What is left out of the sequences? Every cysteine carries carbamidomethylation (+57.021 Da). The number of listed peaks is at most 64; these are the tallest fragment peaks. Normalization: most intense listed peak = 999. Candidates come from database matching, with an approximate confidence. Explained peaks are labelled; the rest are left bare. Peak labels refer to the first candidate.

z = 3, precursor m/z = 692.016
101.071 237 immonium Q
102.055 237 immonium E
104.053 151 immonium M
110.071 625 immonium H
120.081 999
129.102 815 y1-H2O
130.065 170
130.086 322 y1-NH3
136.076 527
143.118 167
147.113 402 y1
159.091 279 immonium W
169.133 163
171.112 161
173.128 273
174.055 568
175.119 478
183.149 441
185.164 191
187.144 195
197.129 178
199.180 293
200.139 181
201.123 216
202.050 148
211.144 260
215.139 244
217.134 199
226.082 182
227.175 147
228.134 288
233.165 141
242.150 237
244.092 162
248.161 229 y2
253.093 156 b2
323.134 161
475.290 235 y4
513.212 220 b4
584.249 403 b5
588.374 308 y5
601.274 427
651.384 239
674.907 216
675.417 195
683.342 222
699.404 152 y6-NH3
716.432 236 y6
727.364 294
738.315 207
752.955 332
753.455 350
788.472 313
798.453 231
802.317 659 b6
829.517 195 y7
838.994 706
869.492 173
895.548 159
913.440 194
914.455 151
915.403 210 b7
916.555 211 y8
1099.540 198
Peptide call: HDM[Oxidation]LAW[Dioxidation]INESLQLNLTK - probable, 90%
Mods: oxidation on M3 and dioxidation on W6 | Formula: C90H144N24O30S | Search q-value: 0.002 | Observed mass: 2073.026 Da | Order not shown by the fragments: H1-D2, M3-L4, N8-E9, N14-L15

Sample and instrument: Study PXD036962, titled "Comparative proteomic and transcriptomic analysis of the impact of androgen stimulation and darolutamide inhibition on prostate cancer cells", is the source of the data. The biological source of the sample is Homo sapiens. Conditions of this sample: strain: VCaP; material: prostate cancer cell line. Protease for the digest: trypsin. Mass spectrometer Q Exactive Plus, fragmentation HCD.